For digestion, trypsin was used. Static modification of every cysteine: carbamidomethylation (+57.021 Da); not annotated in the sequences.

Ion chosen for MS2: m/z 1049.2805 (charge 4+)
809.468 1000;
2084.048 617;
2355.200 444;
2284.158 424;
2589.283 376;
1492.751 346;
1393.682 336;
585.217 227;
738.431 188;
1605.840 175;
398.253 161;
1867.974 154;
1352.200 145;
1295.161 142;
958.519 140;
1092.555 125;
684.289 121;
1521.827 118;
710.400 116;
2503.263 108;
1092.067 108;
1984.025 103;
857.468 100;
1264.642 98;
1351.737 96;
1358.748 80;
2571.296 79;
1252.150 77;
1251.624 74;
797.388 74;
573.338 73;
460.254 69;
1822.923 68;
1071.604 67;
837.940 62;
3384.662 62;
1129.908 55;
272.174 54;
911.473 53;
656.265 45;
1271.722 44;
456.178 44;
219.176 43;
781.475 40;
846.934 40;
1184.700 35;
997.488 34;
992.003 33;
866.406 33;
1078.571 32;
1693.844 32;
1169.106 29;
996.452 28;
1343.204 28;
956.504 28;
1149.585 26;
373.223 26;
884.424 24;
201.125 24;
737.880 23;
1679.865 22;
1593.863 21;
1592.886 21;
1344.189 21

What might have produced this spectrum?
RLQPGSVAPGN[Deamidated]GEEVISFATVTDSTSAYSSLLTFHLSTPR [95%]

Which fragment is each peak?
201.125,internal IS
272.174,y2+
373.223,y3+
398.253,b3+
456.178,internal PGN[Deamidated]GE
460.254,y4+
573.338,y5+
585.217,internal PGN[Deamidated]GEE
710.400,y6+
737.880,b15-H2O++
738.431,b7+
781.475,a8+
809.468,b8+
837.940,b17-H2O++
846.934,b17++
857.468,y7+
911.473,b18-H2O++
958.519,y8+
992.003,y18++
1071.604,y9+
1078.571,b11+
1092.067,y20++
1169.106,y22-H2O++
1184.700,y10+
1251.624,y23++
1264.642,b13+
1271.722,y11+
1295.161,y24++
1358.748,y12+
1393.682,b14+
1492.751,b15+
1521.827,y13+
1605.840,b16+
1679.865,y15+
1822.923,b18-NH3+
1867.974,y17+
2084.048,y19+
2284.158,y21+
2355.200,y22+
2571.296,y24-H2O+
2589.283,y24+

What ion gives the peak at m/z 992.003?
You are looking at y18++ at m/z 992.003, which corresponds to the last 18 residues (DSTSAYSSLLTFHLSTPR), charge 2+.

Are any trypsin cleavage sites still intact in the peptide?
The enzyme failed to cut after R1, giving a count of 1.

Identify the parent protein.
Inhibin beta E chain (INHBE, P58166), residues 78 to 117.

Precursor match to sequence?
Computed m/z 1049.2802, giving +0.3 ppm error.